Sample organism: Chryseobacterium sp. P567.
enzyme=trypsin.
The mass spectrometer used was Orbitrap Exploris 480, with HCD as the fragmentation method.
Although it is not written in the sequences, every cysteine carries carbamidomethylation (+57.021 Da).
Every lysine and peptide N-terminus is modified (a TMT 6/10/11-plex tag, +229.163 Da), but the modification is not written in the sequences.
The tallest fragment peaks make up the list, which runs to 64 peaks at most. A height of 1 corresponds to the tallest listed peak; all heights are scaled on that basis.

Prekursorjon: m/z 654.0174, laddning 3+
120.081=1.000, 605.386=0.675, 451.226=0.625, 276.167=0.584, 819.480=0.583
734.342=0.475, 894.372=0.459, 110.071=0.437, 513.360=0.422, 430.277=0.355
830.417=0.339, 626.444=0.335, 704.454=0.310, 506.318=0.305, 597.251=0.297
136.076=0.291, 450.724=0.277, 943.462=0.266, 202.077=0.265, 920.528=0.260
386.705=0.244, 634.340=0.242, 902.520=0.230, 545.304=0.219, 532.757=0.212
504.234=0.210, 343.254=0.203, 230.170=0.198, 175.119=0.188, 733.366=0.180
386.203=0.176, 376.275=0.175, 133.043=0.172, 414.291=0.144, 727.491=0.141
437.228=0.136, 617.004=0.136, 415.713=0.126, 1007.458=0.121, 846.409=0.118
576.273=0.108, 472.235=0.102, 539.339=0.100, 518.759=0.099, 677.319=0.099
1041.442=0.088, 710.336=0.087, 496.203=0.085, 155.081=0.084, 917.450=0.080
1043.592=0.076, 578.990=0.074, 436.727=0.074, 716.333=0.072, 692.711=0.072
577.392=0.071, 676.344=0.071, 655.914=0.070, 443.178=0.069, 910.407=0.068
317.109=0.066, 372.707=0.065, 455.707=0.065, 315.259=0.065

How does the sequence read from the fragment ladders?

A neutral mass of 1959.030 Da follows from the precursor at m/z 654.0174 with charge 3+.

Reading from the C-terminal end, the y series starts at water plus a proton (19.018):
y1 175.119: +156.101 = R
y? 430.277: +255.158 = a gap (could be R + V, in either order)
y? 545.304: +115.027 = a mass that would fit D
y? 676.344: +131.040 = M
y? 733.366: +57.022 = G
y? 830.417: +97.051 = P
y? 917.450: +87.033 = S
Step from the final y ion to the whole peptide (MH+): 1042.59 = a gap that this step does not resolve

The b ions, taken from the N-terminus, build up from a proton (1.007):
b1 343.254: +342.247 = L/I with the terminal +229.16
b2 414.291: +71.037 = A
b3 513.360: +99.069 = V
b4 626.444: +113.084 = L/I
b5 727.491: +101.047 = T
b? 1043.592: +316.101 = a gap that this step does not resolve

The steps fix LAVLT[316.101 Da]SPGM[115.027 Da][255.158 Da]R, where a mass stands for residues that they leave open. Read L as L or I.

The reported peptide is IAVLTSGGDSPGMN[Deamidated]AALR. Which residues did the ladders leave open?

SGGD weighs 316.102, for the gap of 316.101.
N[Deamidated] weighs 115.027, for the gap of 115.027.
AAL weighs 255.158, for the gap of 255.158.
The whole peptide comes to 1959.030 Da, against 1959.030 measured.

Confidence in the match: confident, 99%
Matched peaks: 175.119 (y1); 230.170 (tag ion); 315.259 (a1); 317.109 (int SGGD); 343.254 (b1); 414.291 (b2); 415.713 (y8^2); 430.277 (y4); 513.360 (b3); 545.304 (y5); 626.444 (b4); 676.344 (y6); 716.333 (y7-NH3); 727.491 (b5); 733.366 (y7); 830.417 (y8); 917.450 (y9); 1043.592 (b9)